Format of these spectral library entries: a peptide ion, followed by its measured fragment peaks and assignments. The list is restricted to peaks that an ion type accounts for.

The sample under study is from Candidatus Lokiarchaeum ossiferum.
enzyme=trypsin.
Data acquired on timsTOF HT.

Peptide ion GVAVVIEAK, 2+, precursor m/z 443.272
-----
200.1398;1 <a3+>
218.1480;4 <y2+>
228.1318;6 <b3+>
243.1305;2 <int. IE>
270.1773;6 <int. VAV>
299.2048;2 <a4+>
327.2003;4 <b4+>
329.1798;12 <y3-H2O+>
329.7077;3 <y6++>
342.2011;10 <int. VIE>
347.1906;19 <y3+>
383.2607;6 <int. AVVI>
413.2356;7 <int. VIEA>
434.2680;1 <parent-H2O++>
460.2762;37 <y4+>
541.3319;1 <y5-H2O+>
559.3442;78 <y5+>
650.3845;1 <b7-H2O+>
658.4138;51 <y6+>
668.3848;2 <b7+>
729.4495;100 <y7+>
-----
Probability: 99%